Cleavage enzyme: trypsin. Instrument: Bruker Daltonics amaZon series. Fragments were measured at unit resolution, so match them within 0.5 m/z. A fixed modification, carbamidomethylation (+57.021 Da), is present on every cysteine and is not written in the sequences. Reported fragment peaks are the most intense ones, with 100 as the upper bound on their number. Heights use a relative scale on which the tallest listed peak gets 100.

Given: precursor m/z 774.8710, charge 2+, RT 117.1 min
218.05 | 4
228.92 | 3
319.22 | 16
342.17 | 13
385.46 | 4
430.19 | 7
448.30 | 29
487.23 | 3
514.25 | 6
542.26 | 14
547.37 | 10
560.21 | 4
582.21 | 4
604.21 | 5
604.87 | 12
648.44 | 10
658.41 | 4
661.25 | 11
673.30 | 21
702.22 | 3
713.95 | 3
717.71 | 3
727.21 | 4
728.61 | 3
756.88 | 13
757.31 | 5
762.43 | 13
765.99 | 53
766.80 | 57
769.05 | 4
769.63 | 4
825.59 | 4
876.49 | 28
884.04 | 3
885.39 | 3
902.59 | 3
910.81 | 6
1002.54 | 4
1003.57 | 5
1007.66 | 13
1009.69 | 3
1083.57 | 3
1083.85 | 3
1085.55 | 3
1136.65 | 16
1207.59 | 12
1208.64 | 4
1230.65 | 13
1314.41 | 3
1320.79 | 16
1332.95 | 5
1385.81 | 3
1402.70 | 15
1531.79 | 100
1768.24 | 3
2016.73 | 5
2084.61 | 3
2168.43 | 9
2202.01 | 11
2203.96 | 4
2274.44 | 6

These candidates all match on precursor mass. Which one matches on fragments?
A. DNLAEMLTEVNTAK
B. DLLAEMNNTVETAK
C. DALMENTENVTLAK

B, i.e. DLLAEMNNTVETAK.

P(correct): 0.99
Peak identities: precursor-17^2 766.80 | precursor-18^2 765.99 | y(4) 448.30 | y(8) 876.49 | b(6) 673.30 | y(3) 319.22 | y(10) 1136.65 | y(12) 1320.79 | b(13) 1402.70 | b(5) 542.26 | b(3) 342.17 | y(7) 762.43 | y(9) 1007.66 | b(11) 1230.65 | y(11) 1207.59 | y(12)^2 661.25 | y(5) 547.37 | y(6) 648.44 | a(5) 514.25 | y(11)^2 604.21 | b(9) 1002.54 | y(11)+i 1208.64 | y(2) 218.05 | y(13)^2 717.71 | b(13)-17 1385.81 | b(10)-18 1083.57